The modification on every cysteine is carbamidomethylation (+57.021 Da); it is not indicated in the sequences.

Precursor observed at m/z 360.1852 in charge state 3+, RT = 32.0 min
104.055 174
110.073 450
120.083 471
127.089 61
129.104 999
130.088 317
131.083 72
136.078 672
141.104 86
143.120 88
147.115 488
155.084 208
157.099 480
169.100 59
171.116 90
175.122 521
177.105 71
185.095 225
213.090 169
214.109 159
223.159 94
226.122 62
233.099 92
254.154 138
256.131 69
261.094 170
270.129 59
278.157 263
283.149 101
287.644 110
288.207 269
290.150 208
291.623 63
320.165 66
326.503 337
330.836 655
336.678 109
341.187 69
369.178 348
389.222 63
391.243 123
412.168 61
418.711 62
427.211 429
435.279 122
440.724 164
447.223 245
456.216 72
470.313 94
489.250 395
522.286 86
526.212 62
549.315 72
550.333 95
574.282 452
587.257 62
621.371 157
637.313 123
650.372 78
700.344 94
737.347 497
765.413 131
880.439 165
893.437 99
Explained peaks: y1 147.12; y2 278.16; y3 391.24; y4 522.29; y5 637.31; y6 765.41; y7 880.44; y7(2+) 440.72; y8(2+) 489.25; y8(3+) 326.50; y1-H2O 129.10; y1-NH3 130.09; b5-H2O(2+) 270.13; a2 171.12; M immonium 104.06
Sequence: TPDKDMLMK
Probability: 0.99
Modifications: none; Molecular formula: C45H79N11O15S2; Monoisotopic mass: 1077.5199 Da; Bonds covered: 8 of 8; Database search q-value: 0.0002; Protein's organism: Brochothrix thermosphacta; Residues whose order the peaks leave open: none
Looks chimeric with: SPGVYFHDR/3 at m/z 359.85, with y1 175.12; b2 185.10; y2 290.15; b4 341.19; y3 427.21; y4 574.28; y5 737.35; y7 893.44

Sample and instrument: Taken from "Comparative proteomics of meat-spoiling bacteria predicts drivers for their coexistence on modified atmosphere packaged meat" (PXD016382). Experimental condition: material: bacterial cells; medium: meat simulation medium; time: exponential growth phase. The protein sample was treated with trypsin for digestion. The instrument was Q Exactive HF-X, and the fragmentation method was HCD.